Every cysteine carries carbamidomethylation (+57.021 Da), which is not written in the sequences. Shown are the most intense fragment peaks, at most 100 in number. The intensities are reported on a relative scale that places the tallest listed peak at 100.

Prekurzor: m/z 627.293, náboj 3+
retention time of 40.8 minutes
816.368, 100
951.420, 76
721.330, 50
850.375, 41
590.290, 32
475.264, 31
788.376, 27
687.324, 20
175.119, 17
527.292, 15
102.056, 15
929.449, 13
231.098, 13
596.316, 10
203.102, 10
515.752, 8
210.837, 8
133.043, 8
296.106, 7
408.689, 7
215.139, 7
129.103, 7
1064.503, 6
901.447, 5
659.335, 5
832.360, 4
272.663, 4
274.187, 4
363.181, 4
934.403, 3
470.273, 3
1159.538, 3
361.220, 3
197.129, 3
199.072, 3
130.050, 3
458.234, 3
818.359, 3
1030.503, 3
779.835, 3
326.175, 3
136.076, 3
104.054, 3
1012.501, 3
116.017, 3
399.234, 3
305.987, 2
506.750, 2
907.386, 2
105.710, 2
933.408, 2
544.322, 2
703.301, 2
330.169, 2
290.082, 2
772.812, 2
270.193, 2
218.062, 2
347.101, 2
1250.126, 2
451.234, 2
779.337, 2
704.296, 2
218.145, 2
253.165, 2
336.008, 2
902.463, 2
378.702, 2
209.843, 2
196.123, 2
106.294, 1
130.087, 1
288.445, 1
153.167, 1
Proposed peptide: LREAGCEITEMDNSVR, 0.99
Modified residues: only the fixed ones
Molecular formula: C74H126N24O29S2
Monoisotopic mass: 1878.8564 Da
Explained intensity: 84%
Bond coverage: 14 of 15
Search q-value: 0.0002
Protein: UDP-N-acetylglucosamine 1-carboxyvinyltransferase (murA, Q18CL1)
Residues: 272-287
Order not fixed by the main ion series: L1-R2
Ion assignments: 102.056 -> imm. E; 104.054 -> imm. M; 133.043 -> imm. C(cam); 175.119 -> y1; 197.129 -> internal-IT-H2O; 203.102 -> internal-TE-CO; 215.139 -> internal-IT; 218.062 -> internal-GC; 231.098 -> internal-TE; 253.165 -> b2-NH3; 270.193 -> b2; 274.187 -> y2; 290.082 -> internal-CE; 347.101 -> internal-GCE; 361.220 -> y3; 399.234 -> b3; 408.689 -> b7++; 458.234 -> y4-NH3; 470.273 -> b4; 475.264 -> y4; 506.750 -> b9-H2O++; 515.752 -> b9++; 527.292 -> b5; 590.290 -> y5; 687.324 -> b6; 703.301 -> b12++; 704.296 -> y6-NH3; 721.330 -> y6; 788.376 -> a7; 816.368 -> b7; 832.360 -> y7-H2O; 850.375 -> y7; 929.449 -> b8; 933.408 -> y8-H2O; 934.403 -> y8-NH3; 951.420 -> y8; 1030.503 -> b9; 1064.503 -> y9; 1159.538 -> b10

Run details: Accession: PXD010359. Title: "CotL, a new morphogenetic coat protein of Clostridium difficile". The sample material stems from Clostridioides difficile 630. Sample details: strain: 630; material: spores; extract: total spore proteins, urea 8 M. Enzyme: trypsin. For these measurements the instrument was Q Exactive HF and fragmentation was done by HCD.